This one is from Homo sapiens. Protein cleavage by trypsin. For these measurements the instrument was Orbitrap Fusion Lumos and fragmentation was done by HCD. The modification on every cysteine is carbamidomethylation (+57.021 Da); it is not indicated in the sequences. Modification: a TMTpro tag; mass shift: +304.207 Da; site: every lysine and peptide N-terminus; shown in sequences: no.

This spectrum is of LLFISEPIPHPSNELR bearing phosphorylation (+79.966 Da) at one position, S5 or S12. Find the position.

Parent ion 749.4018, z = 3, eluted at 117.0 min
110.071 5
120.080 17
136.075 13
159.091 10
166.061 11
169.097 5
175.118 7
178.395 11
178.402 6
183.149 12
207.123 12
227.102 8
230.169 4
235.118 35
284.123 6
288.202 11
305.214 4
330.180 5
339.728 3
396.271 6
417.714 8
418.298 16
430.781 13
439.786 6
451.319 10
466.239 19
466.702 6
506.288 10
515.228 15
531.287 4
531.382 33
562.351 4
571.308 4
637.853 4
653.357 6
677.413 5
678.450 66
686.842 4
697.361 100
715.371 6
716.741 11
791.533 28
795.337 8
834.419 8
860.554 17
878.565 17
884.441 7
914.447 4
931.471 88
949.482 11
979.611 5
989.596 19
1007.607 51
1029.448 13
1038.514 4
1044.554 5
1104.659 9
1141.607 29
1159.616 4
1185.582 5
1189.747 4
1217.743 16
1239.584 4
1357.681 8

S12 accounts for b5 at 878.565, b6 at 1007.607 and b8 at 1217.743, which S5 cannot do. The modification is placed on S12, which gives LLFISEPIPHPS(+79.97)NELR.

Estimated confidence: 99%
Assigned peaks:
| m/z | ion |
|---|---|
| 110.07 | H immonium |
| 120.08 | F immonium |
| 175.12 | y1 |
| 207.12 | int PH-CO |
| 227.10 | int EP |
| 235.12 | int PH |
| 288.20 | y2 |
| 305.21 | whole tag |
| 417.71 | y7-H3PO4^2+ |
| 418.30 | b1 |
| 466.24 | y8-H3PO4^2+ |
| 466.70 | y7^2+ |
| 515.23 | y8^2+ |
| 531.29 | y4 |
| 531.38 | b2 |
| 571.31 | y10-H3PO4^2+ |
| 678.45 | b3 |
| 697.36 | y6-H3PO4 |
| 716.74 | p-H3PO4^3+ |
| 791.53 | b4 |
| 795.34 | y6 |
| 834.42 | y7-H3PO4 |
| 860.55 | b5-H2O |
| 878.57 | b5 |
| 931.47 | y8-H3PO4 |
| 979.61 | a6 |
| 989.60 | b6-H2O |
| 1007.61 | b6 |
| 1029.45 | y8 |
| 1044.55 | y9-H3PO4 |
| 1104.66 | b7 |
| 1141.61 | y10-H3PO4 |
| 1189.75 | a8 |
| 1217.74 | b8 |
| 1239.58 | y10 |
| 1357.68 | y12-H3PO4 |